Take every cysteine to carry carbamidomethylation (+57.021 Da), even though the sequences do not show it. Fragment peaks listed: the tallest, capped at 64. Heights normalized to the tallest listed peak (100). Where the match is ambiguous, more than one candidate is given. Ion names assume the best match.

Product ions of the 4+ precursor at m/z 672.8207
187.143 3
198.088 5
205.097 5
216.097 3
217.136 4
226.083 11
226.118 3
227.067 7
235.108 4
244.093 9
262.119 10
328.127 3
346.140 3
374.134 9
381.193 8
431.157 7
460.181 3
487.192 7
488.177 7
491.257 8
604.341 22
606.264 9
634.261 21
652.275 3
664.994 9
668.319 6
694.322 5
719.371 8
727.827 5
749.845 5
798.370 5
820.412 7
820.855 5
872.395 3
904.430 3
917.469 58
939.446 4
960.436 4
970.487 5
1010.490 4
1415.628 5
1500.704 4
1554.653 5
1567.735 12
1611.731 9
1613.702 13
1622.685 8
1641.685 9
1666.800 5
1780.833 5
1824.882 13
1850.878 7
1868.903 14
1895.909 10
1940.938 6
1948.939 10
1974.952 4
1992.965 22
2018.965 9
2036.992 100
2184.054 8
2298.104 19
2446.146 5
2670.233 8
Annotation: no ion series assigned
Leading candidate: unassigned
Precursor neutral mass: 2687.254 Da

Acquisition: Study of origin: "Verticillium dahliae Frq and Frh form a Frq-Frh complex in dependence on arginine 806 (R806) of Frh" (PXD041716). Sample from Verticillium dahliae JR2. The study tests whether the clock proteins Frq and Frh of the plant pathogenic fungus Verticillium dahliae form a complex, and whether this depends on arginine 806 of Frh. GFP pull-downs from strains expressing Frh-GFP or Frh(R806H)-GFP were compared with a wild-type control carrying free GFP, in three biological replicates. Experimental condition: strain: JR2; material: mycelium; medium: simulated xylem medium; time: 2 days; extract: GFP pull-down eluate. Digest: trypsin. The mass spectrometer used for acquisition was Q Exactive HF. Processing: isotope clusters collapsed and converted to charge 1; other peaks left as measured.